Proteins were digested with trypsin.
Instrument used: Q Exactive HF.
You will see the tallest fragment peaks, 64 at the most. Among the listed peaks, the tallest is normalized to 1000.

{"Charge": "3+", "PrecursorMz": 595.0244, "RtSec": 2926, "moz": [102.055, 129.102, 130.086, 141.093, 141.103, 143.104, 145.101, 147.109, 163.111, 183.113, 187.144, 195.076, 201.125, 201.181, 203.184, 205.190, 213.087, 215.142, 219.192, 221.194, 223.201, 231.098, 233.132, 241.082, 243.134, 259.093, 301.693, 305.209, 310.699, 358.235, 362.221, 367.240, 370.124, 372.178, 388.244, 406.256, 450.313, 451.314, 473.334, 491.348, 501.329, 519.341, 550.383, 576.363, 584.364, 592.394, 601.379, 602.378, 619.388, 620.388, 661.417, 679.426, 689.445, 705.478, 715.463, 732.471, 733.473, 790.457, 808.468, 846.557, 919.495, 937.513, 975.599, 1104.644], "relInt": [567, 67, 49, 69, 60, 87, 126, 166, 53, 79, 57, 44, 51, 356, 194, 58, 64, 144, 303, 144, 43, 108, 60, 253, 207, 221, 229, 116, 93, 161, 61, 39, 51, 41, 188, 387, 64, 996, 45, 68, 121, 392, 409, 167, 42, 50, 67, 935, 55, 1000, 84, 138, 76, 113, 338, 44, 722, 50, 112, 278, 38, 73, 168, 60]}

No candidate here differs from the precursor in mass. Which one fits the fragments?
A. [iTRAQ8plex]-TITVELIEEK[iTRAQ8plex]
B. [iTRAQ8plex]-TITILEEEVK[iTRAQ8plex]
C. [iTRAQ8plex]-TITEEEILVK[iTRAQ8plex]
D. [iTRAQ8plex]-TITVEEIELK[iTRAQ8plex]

B
Counting the matched b and y ions gives 4 for A, 12 for B, 5 for C and 4 for D.

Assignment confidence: 99%
Peak identities:
  451.314 y1+
  550.383 y2+
  679.426 y3+
  808.468 y4+
  937.513 y5+
  406.256 b1+
  519.341 b2+
  620.388 b3+
  733.473 b4+
  846.557 b5+
  975.599 b6+
  1104.644 b7+
  661.417 y3-H2O+
  790.457 y4-H2O+
  919.495 y5-H2O+
  501.329 b2-H2O+
  602.378 b3-H2O+
  715.463 b4-H2O+
  491.348 a2+
  592.394 a3+
  705.478 a4+
  231.098 int. EE-CO
  241.082 int. EE-H2O
  243.134 int. LE
  259.093 int. EE
  102.055 imm. E
  305.209 intact tag